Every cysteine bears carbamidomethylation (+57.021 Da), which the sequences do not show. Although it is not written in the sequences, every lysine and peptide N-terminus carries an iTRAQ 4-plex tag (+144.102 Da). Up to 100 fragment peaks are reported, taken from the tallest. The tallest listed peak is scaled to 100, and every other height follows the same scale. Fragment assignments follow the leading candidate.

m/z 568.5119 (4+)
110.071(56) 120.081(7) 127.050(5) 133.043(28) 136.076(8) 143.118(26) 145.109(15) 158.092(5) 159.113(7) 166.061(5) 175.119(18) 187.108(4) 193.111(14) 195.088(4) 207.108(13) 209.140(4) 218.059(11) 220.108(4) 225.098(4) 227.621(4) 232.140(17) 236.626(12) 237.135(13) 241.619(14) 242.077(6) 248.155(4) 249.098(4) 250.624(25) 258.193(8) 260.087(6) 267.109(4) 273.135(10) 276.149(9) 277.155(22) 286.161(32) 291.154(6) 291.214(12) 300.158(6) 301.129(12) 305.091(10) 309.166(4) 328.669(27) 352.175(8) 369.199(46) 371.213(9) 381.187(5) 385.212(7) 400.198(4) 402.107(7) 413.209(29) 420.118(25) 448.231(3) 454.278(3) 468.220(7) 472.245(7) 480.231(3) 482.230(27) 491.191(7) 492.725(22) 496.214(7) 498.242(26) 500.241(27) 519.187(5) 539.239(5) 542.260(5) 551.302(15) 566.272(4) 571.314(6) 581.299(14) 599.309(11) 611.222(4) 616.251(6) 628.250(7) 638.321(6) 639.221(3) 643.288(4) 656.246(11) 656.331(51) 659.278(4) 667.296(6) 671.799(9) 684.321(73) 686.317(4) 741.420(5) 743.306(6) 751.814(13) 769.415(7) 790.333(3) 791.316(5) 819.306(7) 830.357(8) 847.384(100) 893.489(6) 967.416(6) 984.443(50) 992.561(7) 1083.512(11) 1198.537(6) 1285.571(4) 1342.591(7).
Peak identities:
y1 +R 175.12
y2 +G 232.14
y3 +H 369.20
y4 +E 498.24
y5 +W 684.32
y6 +Y 847.38
y7 +H 984.44
y7^2+ 492.73
y8 +V 1083.51
y8^2+ 542.26
y9 +D 1198.54
y10 +S 1285.57
y10^2+ 643.29
y11 +G 1342.59
y11^2+ 671.80
y12^2+ +C 751.81
y13^3+ +I 539.24
b1 +M 276.15
b2 +H 413.21
b2^2+ 207.11
b3 +S 500.24
b3^2+ 250.62
b4 +V 599.31
b4^2+ 300.16
b5 +G 656.33
b5^2+ 328.67
b6 +I 769.42
b6^2+ 385.21
y1-17 158.09
y3-17 352.18
y4-18 480.23
y5-17 667.30
y6-17 830.36
y7-17 967.42
y12-17^2+ 743.31
b3-18 482.23
b3-18^2+ 241.62
b4-18 581.30
b4-18^2+ 291.15
b5-18 638.32
a1 248.16
a3 472.25
a4 571.31
a6 741.42
SV-28 internal 159.11
SV internal 187.11
HG internal 195.09
VH-28 internal 209.14
CG internal 218.06
HS internal 225.10
VH internal 237.14
GSD-18 internal 242.08
EH-18 internal 249.10
GSD internal 260.09
EH internal 267.11
HY-28 internal 273.14
HY internal 301.13
CGS internal 305.09
HSVG internal 381.19
VHY internal 400.20
CGSD internal 420.12
HYWE internal 616.25
immonium H 110.07
immonium C(cam) 133.04
immonium Y 136.08
cleaved tag 145.11
Candidates, best first:
1. MHSVGICGSDVHYWEHGR - 99%
Modified residues: only the fixed ones | Formula: C95[13C]3H143N30[15N]O28S2 | Theoretical neutral mass: 2270.0231 Da | Precursor error: -2.0 ppm | Intensity explained: 78% | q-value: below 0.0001 | Protein's organism: Mus musculus | Residues the ladder does not order: none

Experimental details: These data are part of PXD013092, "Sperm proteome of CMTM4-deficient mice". Sampled organism(s): Mus musculus. Cmtm4 knockout mice made by CRISPR-Cas9 show male infertility. Sperm proteins from pooled knockout and wild-type mice were compared by iTRAQ-labelled quantitative proteomics. Sample conditions: material: sperm; itraq mix: Cmtm4 knockout and wild type. Peptides were generated by digestion with trypsin. Spectra were acquired on Q Exactive.